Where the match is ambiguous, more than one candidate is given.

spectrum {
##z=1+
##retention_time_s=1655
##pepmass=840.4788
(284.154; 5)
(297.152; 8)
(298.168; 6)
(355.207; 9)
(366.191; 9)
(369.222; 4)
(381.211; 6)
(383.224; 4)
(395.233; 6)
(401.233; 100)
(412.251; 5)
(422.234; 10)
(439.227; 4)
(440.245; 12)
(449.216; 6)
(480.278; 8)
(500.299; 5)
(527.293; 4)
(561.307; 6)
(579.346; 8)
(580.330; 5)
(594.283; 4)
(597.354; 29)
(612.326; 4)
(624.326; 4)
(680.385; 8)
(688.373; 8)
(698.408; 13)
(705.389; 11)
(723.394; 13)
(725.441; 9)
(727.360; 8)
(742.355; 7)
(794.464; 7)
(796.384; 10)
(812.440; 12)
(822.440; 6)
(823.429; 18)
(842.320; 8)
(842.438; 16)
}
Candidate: AATPVPSVV (99%)
Chemical formula: C38H65N9O12
Monoisotopic mass: 839.4753 Da
Mass error: -4.5 ppm
Share of listed intensity explained: 58%
Backbone bonds with an ion: 6 of 8
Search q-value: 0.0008
Protein match: RISC-loading complex subunit TARBP2 (TARBP2, Q15633)
Organism: Homo sapiens
Measured neutral mass: 839.472 Da
Stretches of unproven order: P6-S7
Fragment ions: 284.154 = internal-VPS, 298.168 = internal-TPV, 381.211 = internal-PVPS, 383.224 = y4-18, 401.233 = y4, 412.251 = a5, 422.234 = b5-18, 440.245 = b5, 480.278 = internal-PVPSV, 500.299 = y5, 579.346 = y6-18, 597.354 = y6, 624.326 = b7, 680.385 = y7-18, 698.408 = y7, 705.389 = b8-18, 723.394 = b8

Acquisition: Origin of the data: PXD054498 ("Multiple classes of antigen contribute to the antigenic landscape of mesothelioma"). Taxonomy: Homo sapiens. Pleural effusion cells lysed; HLA class I complexes immunoprecipitated with W6/32 on Protein A resin, eluted with 10% acetic acid, filtered through a 5 kDa cutoff; Evosep One Whisper 20 SPD, timsTOF Pro 2 DDA with iRT peptides. The sample: material: pleural effusion cells; clinical group: epithelioid malignant pleural mesothelioma; extract: HLA class I peptides (W6/32 immunoprecipitation). Proteolytic digestion was not part of the sample preparation. Spectra from Bruker Daltonics timsTOF series.